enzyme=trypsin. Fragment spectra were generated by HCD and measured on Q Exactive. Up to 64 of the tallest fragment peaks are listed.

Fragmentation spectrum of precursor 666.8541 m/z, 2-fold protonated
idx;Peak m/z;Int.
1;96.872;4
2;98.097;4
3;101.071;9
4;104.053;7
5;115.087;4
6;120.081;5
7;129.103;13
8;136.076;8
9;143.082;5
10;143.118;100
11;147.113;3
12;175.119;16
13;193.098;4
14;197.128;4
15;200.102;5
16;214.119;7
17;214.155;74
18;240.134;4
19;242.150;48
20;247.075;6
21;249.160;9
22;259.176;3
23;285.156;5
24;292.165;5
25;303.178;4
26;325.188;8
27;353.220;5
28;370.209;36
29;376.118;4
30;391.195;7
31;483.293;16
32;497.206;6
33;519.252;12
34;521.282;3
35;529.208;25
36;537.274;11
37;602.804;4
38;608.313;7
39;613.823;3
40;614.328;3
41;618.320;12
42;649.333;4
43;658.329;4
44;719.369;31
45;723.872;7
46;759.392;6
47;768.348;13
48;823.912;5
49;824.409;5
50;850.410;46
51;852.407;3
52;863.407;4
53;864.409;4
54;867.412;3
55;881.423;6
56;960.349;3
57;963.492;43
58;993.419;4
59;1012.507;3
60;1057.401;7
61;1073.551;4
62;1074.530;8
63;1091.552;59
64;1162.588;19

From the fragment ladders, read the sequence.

Precursor record: m/z 666.8541 | charge 2+ | neutral mass 1331.694 Da.

The y-ion series, read from the C-terminus, with a start of 19.018 (water plus a proton):
y1 175.119: +156.101 = R
y3 391.195: +216.076 = a gap consistent with D + T, or E + S
y4 519.252: +128.057 = Q
y5 618.320: +99.068 = V
y6 719.369: +101.049 = T
y7 850.410: +131.041 = M
y8 963.492: +113.082 = L/I
y9 1091.552: +128.060 = Q
y10 1162.588: +71.036 = A
Gap from the last y ion to MH+: 170.11 = L/I with the terminal +57.02

b series, N-terminal end first, starting from the mass of a proton (1.007):
b2 242.150: +241.143 = a gap consistent with L/I + Q
b3 370.209: +128.059 = Q
b4 483.293: +113.084 = L/I
b5 614.328: +131.035 = M

Reading, N- to C-terminus: [Carbamidomethyl]-LAQLMTVQ[216.076 Da]R (unresolved stretches are given as masses). L is written for L/I.

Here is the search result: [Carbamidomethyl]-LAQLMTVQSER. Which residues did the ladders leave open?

216.076 Da is SE, whose residues add up to 216.075.
Peptide mass: 1331.687 Da (calculated).

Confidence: 85%
Peak labels:
- imm(Q), 101.071
- imm(M), 104.053
- a1, 143.118
- y1, 175.119
- int. AQ, 200.102
- a2, 214.155
- b2, 242.150
- b3, 370.209
- y3, 391.195
- b4, 483.293
- y4, 519.252
- y9-H2O++, 537.274
- b5, 614.328
- y5, 618.320
- y6, 719.369
- y7, 850.410
- y8, 963.492
- b9-NH3, 1012.507
- y9-NH3, 1074.530
- y9, 1091.552
- y10, 1162.588